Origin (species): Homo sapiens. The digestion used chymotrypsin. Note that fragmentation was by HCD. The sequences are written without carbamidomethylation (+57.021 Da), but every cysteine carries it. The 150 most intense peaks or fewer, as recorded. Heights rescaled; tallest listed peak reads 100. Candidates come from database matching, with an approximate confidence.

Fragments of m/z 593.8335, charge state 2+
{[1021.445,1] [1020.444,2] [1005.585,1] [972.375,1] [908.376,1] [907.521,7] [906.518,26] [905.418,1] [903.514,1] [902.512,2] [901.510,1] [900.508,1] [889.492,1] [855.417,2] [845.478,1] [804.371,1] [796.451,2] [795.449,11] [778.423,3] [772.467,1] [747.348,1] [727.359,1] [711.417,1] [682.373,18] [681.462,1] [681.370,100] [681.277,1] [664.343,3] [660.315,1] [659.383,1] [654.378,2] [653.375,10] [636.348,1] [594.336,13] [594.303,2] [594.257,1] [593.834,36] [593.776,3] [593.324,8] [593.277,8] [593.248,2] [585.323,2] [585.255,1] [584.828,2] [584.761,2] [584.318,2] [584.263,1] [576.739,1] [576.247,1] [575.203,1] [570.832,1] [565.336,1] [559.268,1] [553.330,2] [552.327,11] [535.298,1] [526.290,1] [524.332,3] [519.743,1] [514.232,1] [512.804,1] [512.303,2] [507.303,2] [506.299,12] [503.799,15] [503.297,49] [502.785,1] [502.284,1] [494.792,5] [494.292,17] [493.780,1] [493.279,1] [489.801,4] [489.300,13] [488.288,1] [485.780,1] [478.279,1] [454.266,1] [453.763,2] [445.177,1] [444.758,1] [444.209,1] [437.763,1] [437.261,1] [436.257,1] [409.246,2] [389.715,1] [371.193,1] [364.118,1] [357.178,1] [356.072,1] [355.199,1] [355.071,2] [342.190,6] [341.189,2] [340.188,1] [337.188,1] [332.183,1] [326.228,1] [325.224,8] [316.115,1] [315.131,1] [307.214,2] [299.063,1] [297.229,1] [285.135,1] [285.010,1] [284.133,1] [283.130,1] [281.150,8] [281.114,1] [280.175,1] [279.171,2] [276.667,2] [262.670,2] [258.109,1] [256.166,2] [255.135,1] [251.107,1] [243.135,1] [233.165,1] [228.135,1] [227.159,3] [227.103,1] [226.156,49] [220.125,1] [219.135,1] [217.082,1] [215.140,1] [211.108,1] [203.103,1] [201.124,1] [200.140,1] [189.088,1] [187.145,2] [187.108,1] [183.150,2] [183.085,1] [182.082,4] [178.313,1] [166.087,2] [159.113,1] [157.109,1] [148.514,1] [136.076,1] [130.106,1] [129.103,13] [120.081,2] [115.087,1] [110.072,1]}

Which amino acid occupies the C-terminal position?
Tyrosine, Y.

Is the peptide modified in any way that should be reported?
No modifications to list.

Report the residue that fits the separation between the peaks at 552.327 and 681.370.
The spacing comes out at 129.043. That corresponds to glutamate (E), residue mass 129.043.

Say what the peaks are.
136.076 = imm Y | 182.082 = y1 | 183.085 = y1+i | 215.140 = int LE-CO | 226.156 = int PK | 227.103 = int EP | 227.159 = int PK+i | 243.135 = int LE | 276.667 = b5(2+) | 281.150 = y2 | 325.224 = int PKV | 326.228 = int PKV+i | 332.183 = b6-H2O(2+) | 337.188 = int EPK-H2O | 340.188 = int PLE | 341.189 = b6(2+) | 342.190 = b3 | 355.199 = int EPK | 389.715 = b7(2+) | 409.246 = y3 | 444.758 = b8-H2O(2+) | 453.763 = b8(2+) | 454.266 = int EPKV | 488.288 = y4-H2O | 494.292 = b9-H2O(2+) | 494.792 = b9-H2O(2+)+i | 503.297 = b9(2+) | 503.799 = b9(2+)+i | 506.299 = y4 | 507.303 = y4+i | 524.332 = a5 | 535.298 = b5-NH3 | 552.327 = b5 | 553.330 = b5+i | 565.336 = int PLEPK | 584.828 = precursor-H2O(2+) | 593.834 = precursor(2+) | 594.336 = precursor(2+)+i | 653.375 = a6 | 654.378 = a6+i | 664.343 = b6-NH3 | 681.370 = b6 | 682.373 = b6+i | 778.423 = b7 | 845.478 = y7 | 889.492 = b8-NH3 | 906.518 = b8 | 907.521 = b8+i | 1005.585 = b9

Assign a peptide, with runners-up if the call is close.
RGQPLEPKVY - very high

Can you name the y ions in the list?
y1, y2, y3, y4 and y7.

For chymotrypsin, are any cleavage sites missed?
The missed-cleavage count is 1, with no cut after L5.

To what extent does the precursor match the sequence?
We calculate m/z 593.8326, so the error is +1.5 ppm.